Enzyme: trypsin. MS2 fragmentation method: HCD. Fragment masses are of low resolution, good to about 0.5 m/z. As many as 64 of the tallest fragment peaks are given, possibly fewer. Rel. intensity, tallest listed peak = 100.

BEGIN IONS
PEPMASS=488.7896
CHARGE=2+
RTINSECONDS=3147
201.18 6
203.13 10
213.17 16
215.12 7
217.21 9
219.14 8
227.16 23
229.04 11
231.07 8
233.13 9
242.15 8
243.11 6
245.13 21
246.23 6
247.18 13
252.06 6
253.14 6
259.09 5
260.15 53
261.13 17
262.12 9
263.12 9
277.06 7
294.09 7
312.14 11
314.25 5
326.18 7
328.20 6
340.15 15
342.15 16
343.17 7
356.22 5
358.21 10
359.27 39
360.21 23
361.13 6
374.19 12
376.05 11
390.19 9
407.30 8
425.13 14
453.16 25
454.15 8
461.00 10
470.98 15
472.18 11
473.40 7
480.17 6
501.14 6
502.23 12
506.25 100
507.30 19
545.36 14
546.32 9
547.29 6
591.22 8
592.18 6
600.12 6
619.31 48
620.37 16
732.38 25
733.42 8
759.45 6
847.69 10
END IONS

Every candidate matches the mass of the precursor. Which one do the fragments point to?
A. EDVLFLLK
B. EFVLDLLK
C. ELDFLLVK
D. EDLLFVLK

Candidate D. Tally of matched b and y ions: 5 for A, 5 for B, 7 for C and 9 for D.

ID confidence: confident
Marked peaks: 217.21 [a2+], 242.15 [y2-H2O+], 245.13 [b2+], 260.15 [y2+], 340.15 [b3-H2O+], 342.15 [y3-NH3+], 358.21 [b3+], 359.27 [y3+], 453.16 [b4-H2O+], 454.15 [b4-H2O+ isotope], 470.98 [b4+], 506.25 [y4+], 507.30 [y4+ isotope], 600.12 [b5-H2O+], 619.31 [y5+], 620.37 [y5+ isotope], 732.38 [y6+], 733.42 [y6+ isotope], 847.69 [y7+]